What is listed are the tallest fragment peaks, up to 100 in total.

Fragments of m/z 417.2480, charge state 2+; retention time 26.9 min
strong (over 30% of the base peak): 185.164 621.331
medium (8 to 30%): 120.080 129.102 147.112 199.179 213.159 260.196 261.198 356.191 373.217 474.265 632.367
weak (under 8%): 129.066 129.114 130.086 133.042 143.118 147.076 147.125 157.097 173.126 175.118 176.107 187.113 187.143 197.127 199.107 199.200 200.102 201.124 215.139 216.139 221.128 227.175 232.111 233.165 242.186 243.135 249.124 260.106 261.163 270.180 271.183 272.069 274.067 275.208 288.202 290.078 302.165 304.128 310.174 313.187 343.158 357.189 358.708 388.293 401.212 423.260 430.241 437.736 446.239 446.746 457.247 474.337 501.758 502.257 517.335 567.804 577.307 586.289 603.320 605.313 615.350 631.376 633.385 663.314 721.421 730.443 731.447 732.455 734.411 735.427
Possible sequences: {"VIFTPTR": "strong, 95%"}
Chemical formula: C39H64N10O10
Explained intensity: 57%
Annotation: y1 +R at 175.118, y3 +PT at 373.217, y4 +T at 474.265, y5 +F at 621.331, y6 +I at 734.411, b2 +VI at 213.159, y3-17 at 356.191, y5-18 at 603.320, y5-18^2 at 302.165, y6-18^2 at 358.708, a2 at 185.164, TP internal at 199.107, FT-28 internal at 221.128, FT internal at 249.124, F immonium at 120.080, R immonium at 129.114

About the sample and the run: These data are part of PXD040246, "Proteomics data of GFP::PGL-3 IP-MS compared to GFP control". Organism(s): Caenorhabditis elegans. Conditions of this sample: material: embryos; treatment: heat stress (26 °C); extract: GFP-Trap immunoprecipitation. The protease here was trypsin. Mass spectrometer Orbitrap Exploris 480, fragmentation HCD.